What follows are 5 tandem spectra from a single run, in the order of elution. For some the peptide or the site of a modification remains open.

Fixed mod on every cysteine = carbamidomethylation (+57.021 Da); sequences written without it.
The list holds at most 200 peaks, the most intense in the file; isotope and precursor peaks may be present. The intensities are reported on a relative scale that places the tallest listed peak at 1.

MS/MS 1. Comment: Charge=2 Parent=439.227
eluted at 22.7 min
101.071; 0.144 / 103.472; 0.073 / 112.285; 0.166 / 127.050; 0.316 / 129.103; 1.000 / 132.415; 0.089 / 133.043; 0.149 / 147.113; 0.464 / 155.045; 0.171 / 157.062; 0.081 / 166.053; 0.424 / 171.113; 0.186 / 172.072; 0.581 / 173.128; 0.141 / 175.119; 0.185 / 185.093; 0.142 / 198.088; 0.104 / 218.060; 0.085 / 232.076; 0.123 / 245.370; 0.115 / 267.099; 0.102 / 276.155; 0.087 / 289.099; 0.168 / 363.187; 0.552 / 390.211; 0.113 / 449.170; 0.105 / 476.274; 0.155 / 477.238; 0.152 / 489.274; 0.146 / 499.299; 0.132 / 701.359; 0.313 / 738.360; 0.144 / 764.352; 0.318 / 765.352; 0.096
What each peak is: y1-H2O at 129.103 | imm. C(cam) at 133.043 | y1 at 147.113 | b2 at 171.113 | y2 at 276.155 | internal GCA at 289.099 | y3 at 363.187 | y4 at 476.274 | y7 at 764.352 | y7+i at 765.352
Sequence: LGCAISEK
Certainty: 95%
Measured neutral mass: 876.439 Da

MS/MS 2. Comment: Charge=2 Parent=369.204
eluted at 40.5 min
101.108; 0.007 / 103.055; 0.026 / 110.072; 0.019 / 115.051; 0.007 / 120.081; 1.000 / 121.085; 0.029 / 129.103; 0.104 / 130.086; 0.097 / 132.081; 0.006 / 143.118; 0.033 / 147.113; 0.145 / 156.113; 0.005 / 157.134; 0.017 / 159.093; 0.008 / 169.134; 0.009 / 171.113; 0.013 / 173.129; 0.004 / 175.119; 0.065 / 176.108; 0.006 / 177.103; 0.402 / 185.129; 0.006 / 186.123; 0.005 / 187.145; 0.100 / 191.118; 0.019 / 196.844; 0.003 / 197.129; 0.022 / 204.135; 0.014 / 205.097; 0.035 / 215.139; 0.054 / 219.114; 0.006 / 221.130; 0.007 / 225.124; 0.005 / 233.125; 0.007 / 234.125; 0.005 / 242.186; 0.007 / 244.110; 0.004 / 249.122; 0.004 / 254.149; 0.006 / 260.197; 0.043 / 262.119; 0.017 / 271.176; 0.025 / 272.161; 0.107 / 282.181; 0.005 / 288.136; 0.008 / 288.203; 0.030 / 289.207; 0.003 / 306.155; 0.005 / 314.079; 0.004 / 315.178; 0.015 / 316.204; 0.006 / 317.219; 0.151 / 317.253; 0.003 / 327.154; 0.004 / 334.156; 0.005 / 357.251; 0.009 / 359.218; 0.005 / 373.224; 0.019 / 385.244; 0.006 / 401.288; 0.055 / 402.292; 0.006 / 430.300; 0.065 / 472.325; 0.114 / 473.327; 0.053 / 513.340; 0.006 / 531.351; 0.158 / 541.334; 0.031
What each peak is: none
Sequence: no reliable match
Measured neutral mass: 736.393 Da

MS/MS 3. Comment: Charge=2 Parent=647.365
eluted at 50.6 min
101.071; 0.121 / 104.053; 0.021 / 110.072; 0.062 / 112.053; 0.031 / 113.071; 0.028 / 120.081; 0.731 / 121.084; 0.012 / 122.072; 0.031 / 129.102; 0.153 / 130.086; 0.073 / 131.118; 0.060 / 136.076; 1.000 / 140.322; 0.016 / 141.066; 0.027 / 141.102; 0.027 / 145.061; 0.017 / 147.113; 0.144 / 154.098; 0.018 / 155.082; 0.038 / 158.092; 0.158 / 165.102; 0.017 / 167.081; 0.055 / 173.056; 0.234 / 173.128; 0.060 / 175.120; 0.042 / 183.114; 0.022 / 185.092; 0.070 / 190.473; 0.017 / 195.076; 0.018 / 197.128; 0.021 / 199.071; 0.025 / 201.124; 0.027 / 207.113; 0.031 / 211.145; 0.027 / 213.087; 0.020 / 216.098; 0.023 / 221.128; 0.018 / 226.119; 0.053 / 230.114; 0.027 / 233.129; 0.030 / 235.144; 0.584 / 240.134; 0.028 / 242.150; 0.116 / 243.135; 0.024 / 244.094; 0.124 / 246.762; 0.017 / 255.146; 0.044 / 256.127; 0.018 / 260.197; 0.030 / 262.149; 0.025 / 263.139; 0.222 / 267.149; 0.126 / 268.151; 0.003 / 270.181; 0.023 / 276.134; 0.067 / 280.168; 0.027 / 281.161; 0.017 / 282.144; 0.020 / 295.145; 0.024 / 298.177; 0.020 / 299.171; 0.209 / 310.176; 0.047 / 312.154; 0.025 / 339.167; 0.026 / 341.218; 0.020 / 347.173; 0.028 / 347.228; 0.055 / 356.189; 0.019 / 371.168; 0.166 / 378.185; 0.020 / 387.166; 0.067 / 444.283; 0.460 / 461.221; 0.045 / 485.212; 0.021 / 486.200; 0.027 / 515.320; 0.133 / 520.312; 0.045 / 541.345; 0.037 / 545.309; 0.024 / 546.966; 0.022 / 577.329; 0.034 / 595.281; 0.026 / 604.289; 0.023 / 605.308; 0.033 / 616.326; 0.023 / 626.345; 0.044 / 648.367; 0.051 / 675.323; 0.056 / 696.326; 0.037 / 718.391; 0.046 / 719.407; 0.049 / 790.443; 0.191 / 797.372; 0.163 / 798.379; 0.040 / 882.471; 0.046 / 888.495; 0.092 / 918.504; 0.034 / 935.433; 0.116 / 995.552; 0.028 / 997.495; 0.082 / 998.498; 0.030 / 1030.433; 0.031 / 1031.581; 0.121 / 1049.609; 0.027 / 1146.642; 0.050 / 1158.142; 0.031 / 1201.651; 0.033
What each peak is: imm. Q at 101.071 | imm. F at 120.081 | imm. F+i at 121.084 | y1-H2O at 129.102 | y1-NH3 at 130.086 | imm. Y at 136.076 | y1 at 147.113 | internal PS-H2O at 167.081 | internal SI-CO at 173.128 | internal SI-H2O at 183.114 | internal PS at 185.092 | internal SI at 201.124 | a2 at 235.144 | internal LQ at 242.150 | y2 at 260.197 | b2 at 263.139 | internal QF at 276.134 | internal PSI-H2O at 280.168 | internal PSI at 298.177 | internal VLQ at 341.218 | internal FQA at 347.173 | y3 at 347.228 | y4 at 444.283 | y5 at 515.320 | y6-NH3 at 626.345 | y7 at 790.443 | y8 at 918.504 | y9 at 1031.581
Sequence: YVLQFQAPSIK
Certainty: 98%
Measured neutral mass: 1292.715 Da

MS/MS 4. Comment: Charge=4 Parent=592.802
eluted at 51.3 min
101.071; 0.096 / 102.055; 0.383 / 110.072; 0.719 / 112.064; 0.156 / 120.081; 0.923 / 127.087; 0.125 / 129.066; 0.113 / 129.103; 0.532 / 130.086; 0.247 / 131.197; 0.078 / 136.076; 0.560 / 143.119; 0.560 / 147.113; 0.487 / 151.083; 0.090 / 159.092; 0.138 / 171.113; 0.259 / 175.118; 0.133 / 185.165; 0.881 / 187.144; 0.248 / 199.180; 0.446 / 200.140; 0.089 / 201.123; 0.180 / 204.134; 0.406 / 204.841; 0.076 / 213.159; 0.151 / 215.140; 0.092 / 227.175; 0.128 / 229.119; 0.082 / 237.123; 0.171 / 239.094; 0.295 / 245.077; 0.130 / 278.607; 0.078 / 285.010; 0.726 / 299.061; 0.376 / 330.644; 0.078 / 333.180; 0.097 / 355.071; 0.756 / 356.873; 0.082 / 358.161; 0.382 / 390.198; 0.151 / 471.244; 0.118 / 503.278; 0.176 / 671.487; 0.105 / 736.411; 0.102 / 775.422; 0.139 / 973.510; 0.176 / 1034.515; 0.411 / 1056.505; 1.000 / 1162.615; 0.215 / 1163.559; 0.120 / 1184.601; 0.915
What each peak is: none
Sequence: unknown
Measured neutral mass: 2367.179 Da

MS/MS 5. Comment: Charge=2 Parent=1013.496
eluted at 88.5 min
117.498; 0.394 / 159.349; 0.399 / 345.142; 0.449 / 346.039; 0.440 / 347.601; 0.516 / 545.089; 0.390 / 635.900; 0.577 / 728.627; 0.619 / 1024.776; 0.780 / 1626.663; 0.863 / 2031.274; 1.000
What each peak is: none
Sequence: no peptide assigned
Measured neutral mass: 2024.977 Da

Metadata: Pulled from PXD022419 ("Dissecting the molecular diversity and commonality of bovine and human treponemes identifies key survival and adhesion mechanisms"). The sample: organism: Treponema pedis; material: cell pellet. The enzyme used for digestion was trypsin. The data come from Q Exactive.